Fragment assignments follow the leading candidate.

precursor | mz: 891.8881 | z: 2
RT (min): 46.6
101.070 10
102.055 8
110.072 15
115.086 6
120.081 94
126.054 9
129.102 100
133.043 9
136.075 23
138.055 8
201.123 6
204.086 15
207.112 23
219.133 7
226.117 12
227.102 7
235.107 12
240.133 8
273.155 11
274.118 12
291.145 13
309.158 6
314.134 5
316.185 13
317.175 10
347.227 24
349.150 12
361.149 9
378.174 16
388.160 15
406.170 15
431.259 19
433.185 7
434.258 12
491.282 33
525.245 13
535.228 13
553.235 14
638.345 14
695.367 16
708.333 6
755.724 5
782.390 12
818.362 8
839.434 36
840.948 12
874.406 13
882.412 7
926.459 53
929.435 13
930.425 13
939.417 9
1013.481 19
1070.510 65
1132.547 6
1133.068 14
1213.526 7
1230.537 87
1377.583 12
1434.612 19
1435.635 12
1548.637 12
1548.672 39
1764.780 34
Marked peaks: imm F at 120.08; imm C(cam) at 133.04; y(2)-H2O at 201.12; a(2) at 207.11; y(2) at 219.13; b(2) at 235.11; int. GSK at 273.16; b(3)-H2O at 274.12; y(3) at 347.23; b(4) at 349.15; a(5) at 378.17; b(5)-H2O at 388.16; b(5) at 406.17; y(4) at 434.26; y(5) at 491.28; a(6) at 525.25; b(6)-H2O at 535.23; b(6) at 553.24; y(6) at 638.35; y(7) at 695.37; y(8) at 782.39; y(18)^2 at 818.36; y(9) at 839.43; y(10) at 926.46; y(11) at 1013.48; y(12) at 1070.51; y(13)-NH3 at 1213.53; y(13) at 1230.54; y(14) at 1377.58; y(15) at 1434.61; y(17) at 1548.67
Top candidate: FSGGGFC(cam)GSSGSGFGSKSL
Chance of being right: 99%
Modified residues: carbamidomethylation on C7
Chemical formula: C76H111N21O27S
Calculated monoisotopic mass: 1781.7679 Da
Explained intensity: 61%
Cleavages seen: 16 of 18
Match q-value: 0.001
From protein: Keratin, type II cytoskeletal 1 (Krt1, P04104)
Position in protein: 50-68
Order taken from the database: S18-L19

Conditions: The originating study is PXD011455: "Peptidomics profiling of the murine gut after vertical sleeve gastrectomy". organism=Mus musculus. Experimental condition: extract: 80% acetonitrile supernatant, HLB solid phase extraction, reduced and alkylated peptides. Was there a digestion step? No, the peptides were measured without protease treatment. What were the spectra measured on? Q Exactive.